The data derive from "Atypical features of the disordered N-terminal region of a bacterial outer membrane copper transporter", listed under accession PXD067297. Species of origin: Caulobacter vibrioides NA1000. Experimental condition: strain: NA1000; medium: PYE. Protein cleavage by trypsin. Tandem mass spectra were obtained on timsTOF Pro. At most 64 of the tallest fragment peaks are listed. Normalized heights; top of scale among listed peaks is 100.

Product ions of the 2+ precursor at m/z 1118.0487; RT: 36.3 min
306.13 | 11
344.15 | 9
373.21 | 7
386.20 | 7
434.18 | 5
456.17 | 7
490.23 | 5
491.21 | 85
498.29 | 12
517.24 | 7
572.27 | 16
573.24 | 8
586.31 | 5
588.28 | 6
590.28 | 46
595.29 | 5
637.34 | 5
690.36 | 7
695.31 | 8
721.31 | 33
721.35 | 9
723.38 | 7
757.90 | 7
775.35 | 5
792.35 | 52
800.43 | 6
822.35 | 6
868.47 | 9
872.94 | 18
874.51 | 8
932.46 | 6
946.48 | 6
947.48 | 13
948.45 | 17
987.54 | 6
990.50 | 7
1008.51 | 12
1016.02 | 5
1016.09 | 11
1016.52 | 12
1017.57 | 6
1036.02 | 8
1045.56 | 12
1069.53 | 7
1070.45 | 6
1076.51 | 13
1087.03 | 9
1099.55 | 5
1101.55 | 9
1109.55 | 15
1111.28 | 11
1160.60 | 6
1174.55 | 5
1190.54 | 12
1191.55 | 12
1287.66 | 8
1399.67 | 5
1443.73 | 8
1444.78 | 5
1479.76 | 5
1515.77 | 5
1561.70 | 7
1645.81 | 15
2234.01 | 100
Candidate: TLISTSSQQVNQGVAMVGQTGE
Certainty: high
Next best: none in contention
Calculated monoisotopic mass: 2234.0849 Da
Share of listed intensity explained: 51%
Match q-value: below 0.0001
Source protein: Methyl-accepting chemotaxis protein (CCNA_00348, A0A0H3C535)
Measured neutral mass: 2234.083 Da
Assignments:
- y5, 491.21
- y8, 792.35
- y6, 590.28
- y7, 721.31
- y10, 948.45
- y6-H2O, 572.27
- b16, 1645.81
- precursor-NH3 2+, 1109.55
- y11, 1076.51
- b10, 1045.56
- y12 isotope, 1191.55
- y12, 1190.54
- b5-H2O, 498.29
- y3, 306.13
- y6-NH3, 573.24
- b12, 1287.66
- b14, 1443.73
- int VGQT, 386.20
- b7, 690.36
- b9, 946.48
- b8-H2O, 800.43
- y4, 434.18
- y14-H2O, 1399.67